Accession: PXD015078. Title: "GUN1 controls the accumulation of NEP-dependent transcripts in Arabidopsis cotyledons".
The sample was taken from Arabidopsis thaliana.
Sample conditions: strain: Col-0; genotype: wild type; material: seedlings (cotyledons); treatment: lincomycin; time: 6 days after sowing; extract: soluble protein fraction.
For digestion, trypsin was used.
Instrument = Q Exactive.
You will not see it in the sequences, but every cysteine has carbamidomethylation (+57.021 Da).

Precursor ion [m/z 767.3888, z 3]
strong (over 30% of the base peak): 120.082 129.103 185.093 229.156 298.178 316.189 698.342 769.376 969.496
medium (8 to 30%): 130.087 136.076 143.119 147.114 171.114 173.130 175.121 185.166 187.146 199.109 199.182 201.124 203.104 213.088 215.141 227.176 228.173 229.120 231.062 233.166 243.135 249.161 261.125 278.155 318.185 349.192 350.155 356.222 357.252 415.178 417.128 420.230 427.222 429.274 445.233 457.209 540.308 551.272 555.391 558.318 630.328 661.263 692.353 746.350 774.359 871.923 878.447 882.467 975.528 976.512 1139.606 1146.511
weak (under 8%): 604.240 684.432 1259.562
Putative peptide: TTLIEPTSGNM[+15.9949]GISLAFMAAMK - confident, 99%
Intensity explained: 71%; Bonds covered: 14 of 21; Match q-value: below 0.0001; Observed mass: 2299.145 Da; Order taken from the database: P6-M11, G12-I13
Ions assigned:
120.08 imm(F)
129.10 y1-H2O
130.09 y1-NH3
143.12 int(GI-CO)
147.11 y1
171.11 int(GI)
173.13 int(IS-CO)
185.09 b2-H2O
187.15 int(TL-CO)
199.11 int(PT)
199.18 int(LI-CO)
201.12 int(IS)
203.10 b2
215.14 int(TL)
227.18 int(LI)
243.14 int(IE)
278.16 y2
298.18 b3-H2O
316.19 b3
349.19 y3
350.16 int(AFM)
356.22 int(LIE)
420.23 y4
429.27 b4
457.21 int(PTSGN)
540.31 b5-H2O
551.27 y5
558.32 b5
604.24 int(PTSGNM[+15.9949])
698.34 y6
769.38 y7
871.92 y17 2+
882.47 y8
969.50 y9
1139.61 y11